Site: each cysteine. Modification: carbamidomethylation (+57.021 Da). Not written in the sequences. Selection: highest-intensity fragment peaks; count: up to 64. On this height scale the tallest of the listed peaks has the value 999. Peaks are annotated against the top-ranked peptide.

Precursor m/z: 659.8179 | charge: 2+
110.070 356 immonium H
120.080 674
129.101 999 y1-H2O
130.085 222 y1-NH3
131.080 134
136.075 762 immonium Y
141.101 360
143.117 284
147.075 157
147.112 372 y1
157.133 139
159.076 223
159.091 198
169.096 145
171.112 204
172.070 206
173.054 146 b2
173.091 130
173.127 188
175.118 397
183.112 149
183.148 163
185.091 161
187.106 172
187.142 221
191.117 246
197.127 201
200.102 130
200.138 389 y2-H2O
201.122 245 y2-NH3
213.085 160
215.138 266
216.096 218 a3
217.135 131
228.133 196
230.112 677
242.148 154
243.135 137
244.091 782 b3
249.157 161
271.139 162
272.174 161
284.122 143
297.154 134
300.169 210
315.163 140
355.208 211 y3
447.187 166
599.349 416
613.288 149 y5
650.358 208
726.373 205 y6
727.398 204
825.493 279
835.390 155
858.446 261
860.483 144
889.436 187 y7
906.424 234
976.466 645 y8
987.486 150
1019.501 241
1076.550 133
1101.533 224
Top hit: GDAVSYIEEHAK, probability 99%
Modified residues: none
Monoisotopic mass: 1317.6201 Da
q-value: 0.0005
Precursor neutral mass: 1317.621 Da
Termini: one end was not made by the enzyme
Stretches of unproven order: G1-D2, H10-A11

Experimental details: The sample: organism: human gut metagenome; material: feces (ex vivo cultured gut microbiota). Digestion of the proteins employed trypsin. Fragment spectra were generated by HCD and measured on Orbitrap Exploris 480.